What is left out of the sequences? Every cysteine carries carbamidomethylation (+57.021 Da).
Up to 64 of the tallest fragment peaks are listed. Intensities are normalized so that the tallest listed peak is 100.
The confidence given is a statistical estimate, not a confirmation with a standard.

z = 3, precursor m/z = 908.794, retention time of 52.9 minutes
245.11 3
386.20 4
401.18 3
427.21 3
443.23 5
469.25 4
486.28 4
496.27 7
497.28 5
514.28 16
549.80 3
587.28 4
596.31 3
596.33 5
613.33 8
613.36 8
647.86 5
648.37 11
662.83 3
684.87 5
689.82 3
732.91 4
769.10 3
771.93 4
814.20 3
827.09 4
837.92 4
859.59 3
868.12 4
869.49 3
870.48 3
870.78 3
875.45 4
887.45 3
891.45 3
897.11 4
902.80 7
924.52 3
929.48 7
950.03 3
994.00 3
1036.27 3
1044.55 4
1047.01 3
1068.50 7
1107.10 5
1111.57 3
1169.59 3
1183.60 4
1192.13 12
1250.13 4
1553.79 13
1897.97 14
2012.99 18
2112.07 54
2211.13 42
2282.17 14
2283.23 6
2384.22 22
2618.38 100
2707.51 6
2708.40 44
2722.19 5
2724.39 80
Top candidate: NLNTAVVDCCIGIPVYFTDLQRR (90%)
Modified residues: only the fixed ones | Formula: C118H190N34O36S2 | Theoretical neutral mass: 2723.3523 Da | Matched intensity: 40% | Backbone bonds with an ion: 8 of 22
Identified fragments:
ion	m/z
parent	2724.39
y17	2112.07
y18	2211.13
y16	2012.99
y19	2282.17
y15	1897.97
b6	613.33
parent-H2O^3	902.80
y10^2	647.86
b4	443.23
y12^2	732.91
y20-NH3^2	1183.60
y8^2	549.80
b6-NH3	596.31

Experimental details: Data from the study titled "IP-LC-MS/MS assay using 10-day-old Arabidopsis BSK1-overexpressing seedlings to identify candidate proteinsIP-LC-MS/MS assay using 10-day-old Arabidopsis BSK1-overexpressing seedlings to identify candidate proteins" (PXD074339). Sample species: Arabidopsis thaliana. Conditions of this sample: material: seedlings; time: 10 days; extract: anti-GFP immunoprecipitation. Protein cleavage by trypsin. How were the spectra acquired? On timsTOF Pro, using CID.